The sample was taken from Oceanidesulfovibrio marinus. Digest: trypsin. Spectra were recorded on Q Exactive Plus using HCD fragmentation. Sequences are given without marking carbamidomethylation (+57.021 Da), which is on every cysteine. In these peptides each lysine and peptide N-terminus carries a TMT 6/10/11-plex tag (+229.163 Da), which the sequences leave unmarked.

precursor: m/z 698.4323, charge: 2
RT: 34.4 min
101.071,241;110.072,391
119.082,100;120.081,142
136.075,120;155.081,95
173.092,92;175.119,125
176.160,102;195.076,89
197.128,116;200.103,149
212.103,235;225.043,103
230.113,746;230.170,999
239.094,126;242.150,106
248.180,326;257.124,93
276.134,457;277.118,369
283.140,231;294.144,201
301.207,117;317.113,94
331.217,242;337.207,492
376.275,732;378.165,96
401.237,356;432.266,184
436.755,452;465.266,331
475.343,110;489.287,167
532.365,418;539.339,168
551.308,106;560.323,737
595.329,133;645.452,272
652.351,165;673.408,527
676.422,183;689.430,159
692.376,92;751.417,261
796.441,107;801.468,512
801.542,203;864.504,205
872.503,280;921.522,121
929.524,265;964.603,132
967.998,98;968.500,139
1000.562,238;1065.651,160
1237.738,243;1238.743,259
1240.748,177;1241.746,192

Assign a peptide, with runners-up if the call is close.
TTYGVIGVK, firm

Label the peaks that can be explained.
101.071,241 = n/a;110.072,391 = n/a
119.082,100 = n/a;120.081,142 = n/a
136.075,120 = Y immonium;155.081,95 = n/a
173.092,92 = n/a;175.119,125 = n/a
176.160,102 = n/a;195.076,89 = n/a
197.128,116 = n/a;200.103,149 = n/a
212.103,235 = n/a;225.043,103 = n/a
230.113,746 = n/a;230.170,999 = intact tag
239.094,126 = n/a;242.150,106 = n/a
248.180,326 = n/a;257.124,93 = n/a
276.134,457 = n/a;277.118,369 = n/a
283.140,231 = n/a;294.144,201 = n/a
301.207,117 = n/a;317.113,94 = n/a
331.217,242 = b1+;337.207,492 = n/a
376.275,732 = y1+;378.165,96 = n/a
401.237,356 = n/a;432.266,184 = b2+
436.755,452 = n/a;465.266,331 = n/a
475.343,110 = y2+;489.287,167 = n/a
532.365,418 = y3+;539.339,168 = n/a
551.308,106 = n/a;560.323,737 = n/a
595.329,133 = b3+;645.452,272 = y4+
652.351,165 = b4+;673.408,527 = n/a
676.422,183 = n/a;689.430,159 = precursor-H2O++
692.376,92 = n/a;751.417,261 = b5+
796.441,107 = n/a;801.468,512 = n/a
801.542,203 = y6+;864.504,205 = b6+
872.503,280 = n/a;921.522,121 = b7+
929.524,265 = n/a;964.603,132 = y7+
967.998,98 = n/a;968.500,139 = n/a
1000.562,238 = n/a;1065.651,160 = y8+
1237.738,243 = n/a;1238.743,259 = n/a
1240.748,177 = n/a;1241.746,192 = n/a

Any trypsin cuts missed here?
Missed cleavages: none.

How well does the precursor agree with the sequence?
-2.8 ppm, based on a calculated m/z of 698.4342.

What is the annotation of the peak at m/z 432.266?
At m/z 432.266 the ion is b2+, which denotes the first 2 residues (TT), charge 1+.